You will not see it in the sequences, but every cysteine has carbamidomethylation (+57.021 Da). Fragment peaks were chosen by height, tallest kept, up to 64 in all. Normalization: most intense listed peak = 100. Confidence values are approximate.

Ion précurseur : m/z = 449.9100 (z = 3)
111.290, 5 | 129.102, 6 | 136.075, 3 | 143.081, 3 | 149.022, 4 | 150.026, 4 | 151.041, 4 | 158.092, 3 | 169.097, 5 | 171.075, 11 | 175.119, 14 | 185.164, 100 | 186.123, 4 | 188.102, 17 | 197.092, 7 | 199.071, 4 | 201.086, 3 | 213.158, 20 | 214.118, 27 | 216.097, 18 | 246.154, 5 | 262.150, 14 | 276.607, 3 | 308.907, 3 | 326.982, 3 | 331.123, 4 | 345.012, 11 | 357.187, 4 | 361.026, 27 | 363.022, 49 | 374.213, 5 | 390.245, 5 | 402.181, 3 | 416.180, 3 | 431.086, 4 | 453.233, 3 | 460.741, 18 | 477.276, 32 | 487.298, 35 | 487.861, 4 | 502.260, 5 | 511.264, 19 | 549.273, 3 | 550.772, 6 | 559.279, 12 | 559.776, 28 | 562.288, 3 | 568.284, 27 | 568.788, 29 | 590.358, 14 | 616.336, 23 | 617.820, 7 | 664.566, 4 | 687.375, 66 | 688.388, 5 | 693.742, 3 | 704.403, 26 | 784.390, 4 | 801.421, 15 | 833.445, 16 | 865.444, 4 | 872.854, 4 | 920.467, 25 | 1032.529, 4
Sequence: LVNTSENLSKSR (near certain, 99%)
Share of listed intensity explained: 65%; Backbone bonds with an ion: 11 of 11; Protein: Vesicle transport through interaction with t-SNAREs homolog 1B (VTI1B, Q9UEU0); Position in protein: 181-192; Observed mass: 1346.708 Da
Fragment assignments: y1+ at 175.119, y2+ at 262.150, y3+ at 390.245, y4+ at 477.276, y5+ at 590.358, y6+ at 704.403, y7+ at 833.445, y8+ at 920.467, y8++ at 460.741, y9++ at 511.264, y10++ at 568.284, y11++ at 617.820, b2+ at 213.158, y1-NH3+ at 158.092, y6-NH3+ at 687.375, y9-H2O++ at 502.260, y10-H2O++ at 559.279, y10-NH3++ at 559.776, a2+ at 185.164, VN-CO internal at 186.123, NT-CO internal at 188.102, VN internal at 214.118, NT internal at 216.097, SEN internal at 331.123, y10++ isotope at 568.788

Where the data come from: This sample is of Homo sapiens origin. The protein sample was treated with trypsin for digestion. Method used for fragmentation: HCD.